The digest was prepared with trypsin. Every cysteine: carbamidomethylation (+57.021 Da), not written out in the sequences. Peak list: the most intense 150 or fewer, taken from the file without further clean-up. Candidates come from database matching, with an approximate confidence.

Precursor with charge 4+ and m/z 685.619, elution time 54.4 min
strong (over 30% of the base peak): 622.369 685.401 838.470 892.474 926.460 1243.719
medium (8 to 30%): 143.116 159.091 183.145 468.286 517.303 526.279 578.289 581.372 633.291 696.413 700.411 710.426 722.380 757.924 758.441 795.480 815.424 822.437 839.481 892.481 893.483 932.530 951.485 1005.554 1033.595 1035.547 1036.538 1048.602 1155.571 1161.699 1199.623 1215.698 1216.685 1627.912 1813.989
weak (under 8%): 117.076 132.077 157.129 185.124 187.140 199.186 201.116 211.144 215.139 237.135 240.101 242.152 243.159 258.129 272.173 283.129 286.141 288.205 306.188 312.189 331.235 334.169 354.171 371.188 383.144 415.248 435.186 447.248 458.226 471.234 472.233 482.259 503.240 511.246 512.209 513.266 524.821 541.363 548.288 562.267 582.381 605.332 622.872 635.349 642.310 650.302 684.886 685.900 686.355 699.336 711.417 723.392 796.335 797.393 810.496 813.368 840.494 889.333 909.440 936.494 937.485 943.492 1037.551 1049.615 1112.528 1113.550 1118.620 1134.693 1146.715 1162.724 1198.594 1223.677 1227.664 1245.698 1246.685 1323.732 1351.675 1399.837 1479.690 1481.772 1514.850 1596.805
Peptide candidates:
* LQEAAEGNIWIDGVPITHVGLHTLR (confident, 99%)
Mods: none
Chemical formula: C123H195N35O36
Share of listed intensity explained: 32%
Backbone bonds with an ion: 16 of 24
Neutral mass: 2738.447 Da
Order not fixed by the main ion series: L1-Q2, G13-V14, P15-I16, G20-T23, L24-R25
Ions assigned: immonium W (159.091) | b2 (242.152) | internal-IDG (286.141) | y2 (288.205) | internal-PIT (312.189) | b3-NH3 (354.171) | b3 (371.188) | y11+++ (415.248) | internal-GNIW (471.234) | b5 (513.266) | y9++ (517.303) | y16+++ (605.332) | y11++ (622.369) | y11++ 13C (622.872) | b6 (642.310) | y6 (696.413) | b7 (699.336) | y13++ (700.411) | y14++ (757.924) | y7 (795.480) | b8-NH3 (796.335) | b8 (813.368) | b9-NH3 (909.440) | b9 (926.460) | y8 (932.530) | y9 (1033.595) | b10 (1112.528) | y11 (1243.719) | y13 (1399.837) | b14-NH3 (1479.690) | y14 (1514.850) | y15 (1627.912) | y16 (1813.989)